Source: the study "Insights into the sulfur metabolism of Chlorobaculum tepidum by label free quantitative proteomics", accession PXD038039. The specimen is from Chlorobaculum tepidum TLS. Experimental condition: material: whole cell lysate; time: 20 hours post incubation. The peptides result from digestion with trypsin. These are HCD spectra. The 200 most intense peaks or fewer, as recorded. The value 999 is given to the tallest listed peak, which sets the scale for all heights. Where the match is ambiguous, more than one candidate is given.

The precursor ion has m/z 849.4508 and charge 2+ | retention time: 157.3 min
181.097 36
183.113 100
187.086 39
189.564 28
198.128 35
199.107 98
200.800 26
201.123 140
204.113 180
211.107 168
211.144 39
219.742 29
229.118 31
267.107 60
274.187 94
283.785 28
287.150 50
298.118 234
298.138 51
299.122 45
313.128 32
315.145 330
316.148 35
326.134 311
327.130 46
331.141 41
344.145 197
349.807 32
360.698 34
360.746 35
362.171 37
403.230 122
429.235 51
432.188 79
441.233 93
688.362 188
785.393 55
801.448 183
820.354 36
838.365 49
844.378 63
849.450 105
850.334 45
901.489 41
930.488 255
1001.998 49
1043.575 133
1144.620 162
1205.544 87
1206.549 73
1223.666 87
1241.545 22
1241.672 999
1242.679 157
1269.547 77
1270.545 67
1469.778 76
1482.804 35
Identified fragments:
y2 274.187
y3 403.230
y6 688.362
y7 801.448
y8 930.488
y9 1043.575
y10 1144.620
y11 1241.672
y13 1469.778
b2 229.118
b3 344.145
y11-H2O 1223.666
b2-H2O 211.107
b3-H2O 326.134
a2 201.123
precursor^2 849.450
PT-H2O internal 181.097
PT internal 199.107
LP internal 211.144
PTIE internal 441.233
y11 13C 1242.679
Leading candidate: EVDLPTIEIGLDEVR (prob. 99%)
Mods: none; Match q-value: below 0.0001; Protein: Transcription termination/antitermination protein NusA (nusA, Q8KFT2); Protein positions: 88-102; Order not fixed by the main ion series: E1-V2, G10-D12, V14-R15